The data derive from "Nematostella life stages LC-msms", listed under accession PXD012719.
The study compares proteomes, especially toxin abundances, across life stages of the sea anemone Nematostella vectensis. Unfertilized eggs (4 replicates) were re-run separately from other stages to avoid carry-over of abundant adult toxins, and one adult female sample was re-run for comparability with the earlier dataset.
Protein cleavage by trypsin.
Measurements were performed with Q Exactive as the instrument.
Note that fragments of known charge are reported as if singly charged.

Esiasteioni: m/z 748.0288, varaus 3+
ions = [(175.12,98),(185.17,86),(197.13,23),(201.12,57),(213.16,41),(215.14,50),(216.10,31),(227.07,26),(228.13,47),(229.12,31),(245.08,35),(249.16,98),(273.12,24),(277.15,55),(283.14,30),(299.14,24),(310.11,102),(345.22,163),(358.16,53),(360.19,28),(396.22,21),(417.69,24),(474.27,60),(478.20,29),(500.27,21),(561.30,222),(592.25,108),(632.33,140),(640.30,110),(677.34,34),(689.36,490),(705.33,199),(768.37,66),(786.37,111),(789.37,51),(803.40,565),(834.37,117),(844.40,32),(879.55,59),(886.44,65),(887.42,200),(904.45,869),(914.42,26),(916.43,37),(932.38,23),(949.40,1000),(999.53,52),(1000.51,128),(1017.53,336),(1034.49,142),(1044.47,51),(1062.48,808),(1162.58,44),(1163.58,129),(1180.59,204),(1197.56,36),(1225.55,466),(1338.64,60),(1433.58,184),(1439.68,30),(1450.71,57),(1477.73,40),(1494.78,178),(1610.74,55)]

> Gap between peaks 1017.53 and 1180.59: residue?
Observed difference: 163.06. Matching residue: tyrosine (Y). Residue mass: 163.06.

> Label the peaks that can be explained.
- y1, 175.12
- y3, 345.22
- y4, 474.27
- y5, 561.30
- y6, 632.33
- y7, 689.36
- y8, 803.40
- y9, 904.45
- y10, 1017.53
- y11, 1180.59
- b3, 310.11
- b5, 478.20
- b6, 592.25
- b7, 705.33
- b8, 834.37
- b8++, 417.69
- b9, 949.40
- b10, 1062.48
- b11, 1225.55
- b12, 1338.64
- b13, 1439.68
- b15, 1610.74
- b20++, 1034.49
- y8-NH3, 786.37
- y9-H2O, 886.44
- y9-NH3, 887.42
- y10-H2O, 999.53
- y10-NH3, 1000.51
- y10-H2O++, 500.27
- y11-H2O, 1162.58
- y11-NH3, 1163.58
- b10-H2O, 1044.47
- a7, 677.34
- a11, 1197.56
- int. LT-H2O, 197.13
- int. DI-CO, 201.12
- int. LT, 215.14
- int. TN, 216.10
- int. ED-H2O, 227.07
- int. NI, 228.13
- int. DI, 229.12
- int. ED, 245.08
- int. IY-CO, 249.16
- int. TNG, 273.12
- int. IY, 277.15
- int. PAN, 283.14
- int. IED, 358.16
- int. PANI, 396.22
- int. PANIED, 640.30

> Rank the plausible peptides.
DGHPANIEDIYLTNGASEGIR [near certain]

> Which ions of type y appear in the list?
y1, y3, y4, y5, y6, y7, y8, y9, y10 and y11.

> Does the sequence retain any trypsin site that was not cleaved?
No site was missed.

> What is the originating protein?
alanine transaminase (NEMVEDRAFT_v1g236165, A7T0S1), residues 143 to 163.

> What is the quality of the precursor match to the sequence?
The computed m/z is 748.0293; the error is therefore -0.7 ppm.